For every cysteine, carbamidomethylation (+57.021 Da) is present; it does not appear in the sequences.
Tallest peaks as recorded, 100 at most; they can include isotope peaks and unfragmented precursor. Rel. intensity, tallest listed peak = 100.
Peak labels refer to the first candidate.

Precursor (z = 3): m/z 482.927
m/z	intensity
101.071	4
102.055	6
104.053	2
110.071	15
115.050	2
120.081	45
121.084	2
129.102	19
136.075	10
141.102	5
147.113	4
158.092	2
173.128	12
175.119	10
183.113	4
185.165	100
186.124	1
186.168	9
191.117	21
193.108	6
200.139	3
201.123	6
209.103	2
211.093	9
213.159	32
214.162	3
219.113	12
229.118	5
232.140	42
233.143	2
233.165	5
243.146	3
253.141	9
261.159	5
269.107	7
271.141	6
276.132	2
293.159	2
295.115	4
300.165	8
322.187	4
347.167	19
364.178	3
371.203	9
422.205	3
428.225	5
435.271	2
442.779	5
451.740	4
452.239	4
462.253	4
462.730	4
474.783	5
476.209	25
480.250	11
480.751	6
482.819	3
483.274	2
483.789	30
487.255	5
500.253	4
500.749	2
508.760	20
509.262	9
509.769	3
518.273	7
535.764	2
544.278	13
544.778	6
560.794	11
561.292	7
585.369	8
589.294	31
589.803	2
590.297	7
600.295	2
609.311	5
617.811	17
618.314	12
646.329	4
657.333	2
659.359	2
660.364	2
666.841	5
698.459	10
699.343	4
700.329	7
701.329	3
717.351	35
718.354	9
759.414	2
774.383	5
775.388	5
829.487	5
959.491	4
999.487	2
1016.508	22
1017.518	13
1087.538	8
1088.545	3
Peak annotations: 175.119 is y1 +R, 232.140 is y2 +G, 347.167 is y3 +D, 476.209 is y4 +E, 589.294 is y5 +L, 717.351 is y6 +Q, 959.491 is y7 +K[GG], 480.250 is y7^2, 1016.508 is y8 +G, 508.760 is y8^2, 1087.538 is y9 +A, 544.278 is y9^2, 617.811 is y10^2 +F, 213.159 is b2 +VI, 158.092 is y1-17, 699.343 is y6-18, 700.329 is y6-17, 999.487 is y8-17, 535.764 is y9-17^2, 185.165 is a2, 191.117 is int. FA-28, 219.113 is int. FA, 233.165 is int. IF-28, 261.159 is int. IF, 276.132 is int. FAG, 300.165 is int. GK[GG], 371.203 is int. K[GG]Q, 428.225 is int. GK[GG]Q, 518.273 is int. FAGK[GG], 101.071 is immonium Q, 102.055 is immonium E, 120.081 is immonium F, 121.084 is immonium F M+1, 186.168 is a2 M+1, 214.162 is b2 M+1, 233.143 is y2 M+1, 480.751 is y7^2 M+1, 509.262 is y8^2 M+1, 544.778 is y9^2 M+1, 590.297 is y5 M+1, 618.314 is y10^2 M+1, 701.329 is y6-17 M+1, 718.354 is y6 M+1, 1017.518 is y8 M+1, 1088.545 is y9 M+1
Putative peptide: VIFAGK[GG]QLEDGR - confident, 99%
Modifications: a diglycine remnant of ubiquitin on K6; Molecular formula: C63H103N19O20; Calculated monoisotopic mass: 1445.7627 Da; Intensity explained: 68%; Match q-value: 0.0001; From protein: Ubiquitin-like domain-containing protein (Ubb-ps, Q8C2K3); Taxon: Mus musculus; Stretches of unproven order: V1-I2

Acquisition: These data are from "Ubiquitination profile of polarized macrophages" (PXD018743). Taxon: Mus musculus. The sample: material: macrophages; treatment: lipopolysaccharide; extract: K-ε-GG ubiquitin remnant peptide enrichment. Digestion was done with trypsin. Fragment spectra were generated by HCD and measured on Q Exactive.